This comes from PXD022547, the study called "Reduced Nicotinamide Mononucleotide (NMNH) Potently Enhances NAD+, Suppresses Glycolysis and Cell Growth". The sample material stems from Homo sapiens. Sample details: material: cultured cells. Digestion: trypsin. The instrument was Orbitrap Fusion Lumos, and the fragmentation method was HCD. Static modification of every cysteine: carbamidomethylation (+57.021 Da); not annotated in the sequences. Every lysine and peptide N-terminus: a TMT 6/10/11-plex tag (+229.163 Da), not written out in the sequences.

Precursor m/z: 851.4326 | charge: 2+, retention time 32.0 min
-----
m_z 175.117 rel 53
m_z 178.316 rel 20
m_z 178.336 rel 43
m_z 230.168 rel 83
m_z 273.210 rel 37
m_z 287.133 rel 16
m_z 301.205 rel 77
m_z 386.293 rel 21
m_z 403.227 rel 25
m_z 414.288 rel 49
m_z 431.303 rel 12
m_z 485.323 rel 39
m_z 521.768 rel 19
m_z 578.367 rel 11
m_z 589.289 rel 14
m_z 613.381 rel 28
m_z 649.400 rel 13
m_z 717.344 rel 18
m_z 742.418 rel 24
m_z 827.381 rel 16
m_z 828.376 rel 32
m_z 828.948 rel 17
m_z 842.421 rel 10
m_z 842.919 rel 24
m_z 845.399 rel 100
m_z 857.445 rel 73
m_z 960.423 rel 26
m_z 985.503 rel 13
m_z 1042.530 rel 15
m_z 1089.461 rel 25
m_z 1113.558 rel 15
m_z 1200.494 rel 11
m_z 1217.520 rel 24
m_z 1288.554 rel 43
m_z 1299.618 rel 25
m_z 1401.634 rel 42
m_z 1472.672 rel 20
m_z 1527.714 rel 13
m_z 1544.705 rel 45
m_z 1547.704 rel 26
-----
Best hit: ALAQEDQGAGEVER, probability 0.99
Elemental formula: C67[13C]4H117N20[15N]O27; Monoisotopic mass: 1700.8532 Da; Mass error: -1.5 ppm; Share of listed intensity explained: 81%; Cleavages seen: 11 of 13; Protein's organism: Homo sapiens; Measured neutral mass: 1700.851 Da
Peak annotations: 175.117: y1 | 403.227: y3 | 589.289: y5 | 717.344: y7 | 845.399: y8 | 960.423: y9 | 1089.461: y10 | 1217.520: y11 | 1288.554: y12 | 1401.634: y13 | 301.205: b1 | 414.288: b2 | 485.323: b3 | 613.381: b4 | 742.418: b5 | 857.445: b6 | 985.503: b7 | 1042.530: b8 | 1113.558: b9 | 1299.618: b11 | 1527.714: b13 | 287.133: y2-17 | 827.381: y8-18 | 828.376: y8-17 | 1200.494: y11-17 | 273.210: a1 | 386.293: a2 | 842.421: prec-18^2 | 842.919: prec-17^2 | 230.168: cleaved tag